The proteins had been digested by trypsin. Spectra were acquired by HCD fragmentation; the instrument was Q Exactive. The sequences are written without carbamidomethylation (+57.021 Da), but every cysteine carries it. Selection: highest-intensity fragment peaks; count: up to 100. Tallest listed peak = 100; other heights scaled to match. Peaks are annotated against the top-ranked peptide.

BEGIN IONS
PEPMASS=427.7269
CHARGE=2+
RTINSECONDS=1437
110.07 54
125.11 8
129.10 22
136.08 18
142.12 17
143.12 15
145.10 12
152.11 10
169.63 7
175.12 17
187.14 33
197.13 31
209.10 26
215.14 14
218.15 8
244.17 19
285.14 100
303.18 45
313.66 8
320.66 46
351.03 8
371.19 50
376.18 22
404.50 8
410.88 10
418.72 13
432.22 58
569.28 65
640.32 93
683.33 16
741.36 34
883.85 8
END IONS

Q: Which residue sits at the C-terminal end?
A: R = arginine.

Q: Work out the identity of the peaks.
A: 175.12 -> y1+ | 303.18 -> y3+ | 432.22 -> y4+ | 569.28 -> y5+ | 285.14 -> y5++ | 640.32 -> y6+ | 320.66 -> y6++ | 741.36 -> y7+ | 371.19 -> y7++ | 215.14 -> b2+ | 197.13 -> b2-H2O+ | 187.14 -> a2+ | 418.72 -> parent-H2O++ | 209.10 -> int. AH | 110.07 -> imm. H

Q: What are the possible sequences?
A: LTAHEGAR (confidence 99%)

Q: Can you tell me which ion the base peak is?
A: Assignment for m/z 285.14: y5++, i.e. the last 5 residues (HEGAR), charge 2+.

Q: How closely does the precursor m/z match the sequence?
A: Theoretical m/z = 427.7276, thus error = -1.6 ppm.